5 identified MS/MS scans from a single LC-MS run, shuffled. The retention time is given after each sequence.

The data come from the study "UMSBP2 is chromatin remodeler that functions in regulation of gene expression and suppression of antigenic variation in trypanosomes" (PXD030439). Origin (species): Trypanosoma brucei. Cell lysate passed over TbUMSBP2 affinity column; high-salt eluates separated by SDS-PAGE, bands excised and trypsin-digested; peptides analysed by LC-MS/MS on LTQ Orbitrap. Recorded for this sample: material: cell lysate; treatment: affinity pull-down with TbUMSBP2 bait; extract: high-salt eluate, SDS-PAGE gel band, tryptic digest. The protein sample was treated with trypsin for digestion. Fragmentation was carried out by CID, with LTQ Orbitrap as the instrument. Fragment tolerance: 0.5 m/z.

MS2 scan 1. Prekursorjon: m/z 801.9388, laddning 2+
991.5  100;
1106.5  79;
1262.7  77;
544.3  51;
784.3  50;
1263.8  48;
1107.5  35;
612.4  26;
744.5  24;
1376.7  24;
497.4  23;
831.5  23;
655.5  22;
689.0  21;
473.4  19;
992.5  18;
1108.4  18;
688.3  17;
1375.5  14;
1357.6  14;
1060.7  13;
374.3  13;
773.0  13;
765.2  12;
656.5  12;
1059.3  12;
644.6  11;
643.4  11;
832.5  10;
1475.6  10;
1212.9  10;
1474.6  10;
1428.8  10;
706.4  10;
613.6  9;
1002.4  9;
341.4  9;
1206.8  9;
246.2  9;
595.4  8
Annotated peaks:
* 246.2 = y2
* 341.4 = b3
* 374.3 = y3
* 473.4 = y4
* 497.4 = b5
* 544.3 = y5
* 595.4 = b6-NH3
* 612.4 = b6
* 613.6 = b6 M+1
* 643.4 = y6
* 688.3 = y13²⁺
* 744.5 = y7
* 831.5 = y8
* 832.5 = y8 M+1
* 991.5 = y9
* 992.5 = y9 M+1
* 1059.3 = b10
* 1106.5 = y10
* 1107.5 = y10 M+1
* 1262.7 = y12
* 1263.8 = y12 M+1
* 1357.6 = b13 or y13-H2O
* 1375.5 = y13
* 1428.8 = b14
* 1474.6 = y14
* 1475.6 = y14 M+1
Likeliest peptide: KVIGVDC[+57.0215]STVAVQAR (confident, 99%)
Eluted at 24.2 min

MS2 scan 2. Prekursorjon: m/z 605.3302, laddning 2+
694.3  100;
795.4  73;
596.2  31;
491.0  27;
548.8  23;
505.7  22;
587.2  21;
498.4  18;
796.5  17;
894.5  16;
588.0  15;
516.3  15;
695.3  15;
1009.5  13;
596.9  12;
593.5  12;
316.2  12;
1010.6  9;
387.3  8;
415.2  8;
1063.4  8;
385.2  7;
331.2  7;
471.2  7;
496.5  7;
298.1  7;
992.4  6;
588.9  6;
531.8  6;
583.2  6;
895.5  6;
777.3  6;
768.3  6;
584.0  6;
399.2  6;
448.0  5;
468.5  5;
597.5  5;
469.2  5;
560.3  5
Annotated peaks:
* 298.1 = b3-H2O
* 316.2 = b3
* 331.2 = y3
* 387.3 = a4
* 415.2 = b4
* 448.0 = y8²⁺
* 468.5 = y4
* 498.4 = b5-H2O
* 516.3 = b5
* 548.8 = y10²⁺
* 596.2 = parent-H2O²⁺
* 694.3 = y6
* 695.3 = y6 M+1
* 777.3 = y7-H2O
* 795.4 = y7
* 796.5 = y7 M+1
* 894.5 = y8
* 895.5 = y8 M+1
* 1009.5 = y9
* 1010.6 = y9 M+1
* 1063.4 = b10
Likeliest peptide: LSDVTPEHLAK (confident, 99%)
Eluted at 21.5 min

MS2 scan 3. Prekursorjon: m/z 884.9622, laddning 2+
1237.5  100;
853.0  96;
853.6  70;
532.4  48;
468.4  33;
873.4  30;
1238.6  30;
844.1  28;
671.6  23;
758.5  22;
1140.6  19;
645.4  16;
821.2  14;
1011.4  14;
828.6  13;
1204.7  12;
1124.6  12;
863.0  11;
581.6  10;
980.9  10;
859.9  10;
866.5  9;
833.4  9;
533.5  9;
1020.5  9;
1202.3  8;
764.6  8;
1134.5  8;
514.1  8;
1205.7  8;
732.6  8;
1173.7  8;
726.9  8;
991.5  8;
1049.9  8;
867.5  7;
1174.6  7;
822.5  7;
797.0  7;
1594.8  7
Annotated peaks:
* 532.4 = y4
* 533.5 = y4 M+1
* 645.4 = y5
* 671.6 = y11²⁺
* 758.5 = y6
* 764.6 = y13²⁺
* 828.6 = y14²⁺
* 873.4 = y7
* 1011.4 = b9
* 1020.5 = y8
* 1124.6 = b10
* 1204.7 = y10
* 1205.7 = y10 M+1
* 1237.5 = b11
* 1238.6 = b11 M+1
* 1594.8 = b14
Likeliest peptide: LQADHALM[+15.9949]DLIPM[+15.9949]LR (confident, 99%)
Eluted at 38.0 min

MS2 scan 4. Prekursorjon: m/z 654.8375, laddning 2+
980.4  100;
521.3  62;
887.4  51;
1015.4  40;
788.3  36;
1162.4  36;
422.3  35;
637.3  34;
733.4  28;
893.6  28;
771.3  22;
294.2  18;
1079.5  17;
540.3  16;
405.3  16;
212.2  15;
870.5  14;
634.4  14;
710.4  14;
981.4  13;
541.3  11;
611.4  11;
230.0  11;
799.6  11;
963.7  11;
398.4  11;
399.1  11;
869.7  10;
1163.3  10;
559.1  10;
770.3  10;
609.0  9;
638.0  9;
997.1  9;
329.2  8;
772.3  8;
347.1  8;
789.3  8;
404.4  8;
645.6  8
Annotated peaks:
* 230.0 = b2
* 294.2 = y2
* 329.2 = b3
* 399.1 = b4-NH3
* 404.4 = y3-H2O
* 405.3 = y3-NH3
* 422.3 = y3
* 521.3 = y4
* 540.3 = y9²⁺
* 559.1 = b5-NH3
* 634.4 = y5
* 645.6 = parent-H2O²⁺
* 733.4 = y6
* 770.3 = b7-H2O
* 771.3 = b7-NH3
* 772.3 = b7-NH3 M+1
* 788.3 = b7
* 789.3 = b7 M+1
* 870.5 = b8-NH3
* 887.4 = b8
* 893.6 = y7
* 980.4 = y8
* 981.4 = y8 M+1
* 1015.4 = b9
* 1079.5 = y9
* 1162.4 = b10
* 1163.3 = b10 M+1
Likeliest peptide: DNVSC[+57.0215]VIVQFK (confident, 99%)
Eluted at 32.9 min

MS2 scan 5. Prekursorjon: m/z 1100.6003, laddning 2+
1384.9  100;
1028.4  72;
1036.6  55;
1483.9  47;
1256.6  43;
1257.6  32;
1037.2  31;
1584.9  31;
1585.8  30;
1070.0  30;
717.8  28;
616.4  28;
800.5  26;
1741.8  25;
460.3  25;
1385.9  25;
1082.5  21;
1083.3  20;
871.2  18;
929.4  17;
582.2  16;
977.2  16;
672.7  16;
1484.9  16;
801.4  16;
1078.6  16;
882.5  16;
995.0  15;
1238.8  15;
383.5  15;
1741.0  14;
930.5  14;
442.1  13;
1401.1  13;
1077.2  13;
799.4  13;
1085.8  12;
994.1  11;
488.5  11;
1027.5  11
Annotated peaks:
* 460.3 = y4
* 616.4 = y5
* 799.4 = b8-NH3
* 800.5 = y7
* 801.4 = y7 M+1
* 871.2 = b16²⁺
* 929.4 = y8
* 994.1 = y18²⁺
* 1238.8 = y11-H2O
* 1256.6 = y11
* 1257.6 = y11 M+1
* 1384.9 = y12
* 1385.9 = y12 M+1
* 1483.9 = y13
* 1484.9 = y13 M+1
* 1584.9 = b15
* 1585.8 = b15 M+1
* 1741.0 = b16
Likeliest peptide: VNSVTTDVKEVVEAIRPSEK (confident, 99%)
Eluted at 37.2 min